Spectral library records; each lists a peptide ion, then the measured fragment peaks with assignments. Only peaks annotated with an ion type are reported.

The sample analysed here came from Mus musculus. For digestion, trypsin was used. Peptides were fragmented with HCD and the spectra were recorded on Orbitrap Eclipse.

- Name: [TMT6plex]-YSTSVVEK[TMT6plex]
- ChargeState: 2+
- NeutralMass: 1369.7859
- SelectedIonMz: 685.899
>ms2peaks
136.076 4 <Imm-Y>
230.170 100 <tag ion>
365.239 15 <a(1)>
375.187 1 <STSV internal>
376.276 25 <y(1)>
393.234 18 <b(1)>
452.271 6 <a(2)>
480.266 13 <b(2)>
487.308 2 <y(2)-H2O>
505.318 16 <y(2)>
553.318 5 <a(3)>
563.303 3 <b(3)-H2O>
581.313 11 <b(3)>
604.387 15 <y(3)>
640.350 7 <a(4)>
650.334 9 <b(4)-H2O>
668.345 29 <b(4)>
676.894 1 <p-H2O²⁺>
703.455 5 <y(4)>
739.419 11 <a(5)>
749.403 6 <b(5)-H2O>
767.413 17 <b(5)>
790.487 6 <y(5)>
838.487 2 <a(6)>
866.481 10 <b(6)>
891.534 4 <y(6)>
960.554 2 <y(7)-H2O>
978.566 8 <y(7)>
995.524 7 <b(7)>
Confidence: 99%

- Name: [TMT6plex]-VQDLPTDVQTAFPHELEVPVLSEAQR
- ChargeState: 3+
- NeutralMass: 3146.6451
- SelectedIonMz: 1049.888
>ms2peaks
110.071 32 <Imm-H>
120.081 20 <Imm-F>
169.134 6 <VP-CO internal>
175.119 24 <y(1)>
197.128 9 <VP internal>
199.108 5 <PT internal>
201.123 5 <LS internal>
207.124 11 <PH-CO internal>
230.170 100 <tag ion>
235.119 46 <PH internal>
267.109 13 <HE internal>
296.124 15 <PTD-H2O internal>
301.244 10 <a(1)>
310.212 6 <PVL internal>
314.134 25 <PTD internal>
329.238 17 <b(1)>
364.161 12 <PHE internal>
374.215 9 <y(3)>
413.203 5 <PTDV internal>
457.297 9 <b(2)>
509.235 7 <HELE internal>
541.262 5 <PTDVQ internal>
572.324 88 <b(3)>
590.289 6 <y(5)>
606.287 13 <PHELE internal>
685.407 76 <b(4)>
705.357 5 <PHELEV internal>
882.465 5 <y(8)-NH3>
883.506 6 <b(6)>
899.492 58 <y(8)>
998.537 61 <b(7)>
1097.600 22 <b(8)>
1127.602 15 <y(10)>
1225.658 8 <b(9)>
1240.685 25 <y(11)>
1369.727 23 <y(12)>
1397.744 5 <b(11)>
1506.782 7 <y(13)>
1507.789 7 <y(13) iso1>
1603.835 27 <y(14)>
Confidence: 99%

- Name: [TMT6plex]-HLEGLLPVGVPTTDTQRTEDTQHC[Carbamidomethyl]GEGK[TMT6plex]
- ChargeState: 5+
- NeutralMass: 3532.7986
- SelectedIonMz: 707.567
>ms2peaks
110.071 36 <Imm-H>
169.133 74 <PV-CO internal>
171.113 9 <GL internal>
197.128 36 <PV internal>
199.108 6 <PT internal>
230.170 45 <tag ion>
254.150 92 <PVG internal>
298.097 6 <HC[Carbamidomethyl] internal>
305.181 10 <b(3)²⁺>
333.692 54 <b(4)²⁺>
339.234 11 <a(1)>
353.218 13 <PVGV internal>
367.229 63 <b(1)>
376.276 12 <y(1)>
390.234 15 <b(5)²⁺>
415.182 6 <PTTD internal>
433.297 38 <y(2)>
446.776 4 <b(6)²⁺>
452.318 5 <a(2)>
458.729 15 <y(6)²⁺>
480.313 25 <b(2)>
562.339 12 <y(3)>
581.361 4 <a(3)>
609.355 32 <b(3)>
619.361 60 <y(4)>
666.377 100 <b(4)>
751.465 46 <a(5)>
762.366 4 <y(5)-NH3>
764.023 11 <y(18)³⁺>
764.357 25 <y(18)³⁺ iso1>
779.391 51 <y(5)>
779.460 92 <b(5)>
864.549 8 <a(6)>
892.544 42 <b(6)>
916.449 13 <y(6)>
938.443 8 <y(14)²⁺>
938.944 13 <y(14)²⁺ iso1>
1097.003 5 <y(17)²⁺>
1097.504 10 <y(17)²⁺ iso1>
1136.524 4 <y(18)-H2O²⁺>
1137.022 7 <y(18)-NH3²⁺>
Confidence: 99%

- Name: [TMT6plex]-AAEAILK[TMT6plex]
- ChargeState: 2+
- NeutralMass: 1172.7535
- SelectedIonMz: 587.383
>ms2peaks
201.087 4 <AE internal>
230.170 100 <tag ion>
272.124 6 <AEA internal>
273.212 23 <a(1)>
301.207 31 <b(1)>
344.249 9 <a(2)>
372.244 20 <b(2)>
376.276 43 <y(1)>
385.208 2 <AEAI internal>
473.292 11 <a(3)>
489.360 32 <y(2)>
501.287 51 <b(3)>
544.329 10 <a(4)>
572.324 63 <b(4)>
578.379 4 <p-H2O²⁺>
602.444 13 <y(3)>
657.413 10 <a(5)>
673.481 18 <y(4)>
685.408 42 <b(5)>
770.498 2 <a(6)>
784.513 2 <y(5)-H2O>
798.492 18 <b(6)>
802.522 11 <y(5)>
873.560 15 <y(6)>
Confidence: 95%